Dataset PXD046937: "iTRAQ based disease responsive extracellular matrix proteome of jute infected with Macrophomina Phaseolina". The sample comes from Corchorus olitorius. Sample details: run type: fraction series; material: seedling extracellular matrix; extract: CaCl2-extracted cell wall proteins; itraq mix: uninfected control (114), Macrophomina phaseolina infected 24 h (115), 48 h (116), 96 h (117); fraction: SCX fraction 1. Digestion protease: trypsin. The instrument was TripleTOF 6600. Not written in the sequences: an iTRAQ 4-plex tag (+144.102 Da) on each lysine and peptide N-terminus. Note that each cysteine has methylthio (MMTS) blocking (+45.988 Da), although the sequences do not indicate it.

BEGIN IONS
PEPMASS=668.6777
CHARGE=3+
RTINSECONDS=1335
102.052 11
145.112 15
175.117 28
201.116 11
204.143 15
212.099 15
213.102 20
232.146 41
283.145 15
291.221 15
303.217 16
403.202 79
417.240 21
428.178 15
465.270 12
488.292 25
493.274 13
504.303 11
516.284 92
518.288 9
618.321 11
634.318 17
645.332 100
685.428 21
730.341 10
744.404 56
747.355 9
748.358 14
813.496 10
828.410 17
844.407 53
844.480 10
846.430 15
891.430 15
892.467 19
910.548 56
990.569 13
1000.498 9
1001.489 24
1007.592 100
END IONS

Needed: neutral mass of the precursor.
Evaluating 3 × (m/z − 1.00728) gives 2003.011 Da.

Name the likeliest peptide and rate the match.
GSNIEVM[+15.9949]LGVPNTDLER
How sure: confident

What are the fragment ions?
{"102.052": "immonium E", "175.117": "y1", "212.099": "PN internal", "403.202": "b3", "417.240": "y3", "488.292": "a4", "516.284": "b4", "645.332": "b5", "744.404": "b6", "747.355": "y6", "844.407": "y7", "891.430": "b7", "1000.498": "y9"}

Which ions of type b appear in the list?
b3, b4, b5, b6 and b7.

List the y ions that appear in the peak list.
y1, y3, y6, y7 and y9.